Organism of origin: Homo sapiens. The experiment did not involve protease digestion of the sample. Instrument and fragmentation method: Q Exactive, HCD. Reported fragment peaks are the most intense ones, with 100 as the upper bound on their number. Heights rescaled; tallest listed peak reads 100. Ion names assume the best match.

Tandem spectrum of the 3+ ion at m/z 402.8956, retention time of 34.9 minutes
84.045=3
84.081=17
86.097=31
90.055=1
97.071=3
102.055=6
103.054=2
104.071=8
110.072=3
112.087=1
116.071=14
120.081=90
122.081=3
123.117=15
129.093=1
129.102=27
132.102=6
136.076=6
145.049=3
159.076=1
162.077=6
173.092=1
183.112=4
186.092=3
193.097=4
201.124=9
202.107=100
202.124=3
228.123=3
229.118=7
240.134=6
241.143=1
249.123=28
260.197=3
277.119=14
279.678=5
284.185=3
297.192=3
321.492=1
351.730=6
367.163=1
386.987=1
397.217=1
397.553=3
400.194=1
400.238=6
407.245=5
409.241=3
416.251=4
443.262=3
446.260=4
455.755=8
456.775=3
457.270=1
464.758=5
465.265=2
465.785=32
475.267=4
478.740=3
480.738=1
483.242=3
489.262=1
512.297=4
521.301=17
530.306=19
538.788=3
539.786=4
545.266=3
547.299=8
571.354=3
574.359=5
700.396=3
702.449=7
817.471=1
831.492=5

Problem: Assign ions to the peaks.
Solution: 84.045 is immonium E-18, 84.081 is immonium K-17, 86.097 is immonium L/I, 102.055 is immonium E, 120.081 is immonium F, 132.102 is y1, 201.124 is int EV-28, 202.124 is int EV-28 iso1, 229.118 is int EV, 249.123 is a2, 260.197 is y2, 277.119 is b2, 351.730 is y6(2+), 397.217 is p-17(3+), 407.245 is y7-18(2+), 416.251 is y7(2+), 443.262 is int EKKG, 446.260 is y4, 456.775 is y8-18(2+), 457.270 is y8-17(2+), 465.785 is y8(2+), 521.301 is y9-18(2+), 530.306 is y9(2+), 574.359 is y5, 702.449 is y6, 831.492 is y7

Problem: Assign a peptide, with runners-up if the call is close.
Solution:
  FEVEKKGEKL (prob. 99%)

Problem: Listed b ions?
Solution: b2.

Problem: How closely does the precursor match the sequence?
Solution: Against the calculated m/z of 402.8958, the error is -0.5 ppm.

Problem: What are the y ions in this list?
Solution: y1, y2, y4, y5, y6, y7, y8 and y9.

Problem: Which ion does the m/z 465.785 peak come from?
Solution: m/z 465.785 is due to y8(2+), that is, the last 8 residues (VEKKGEKL), charge 2+.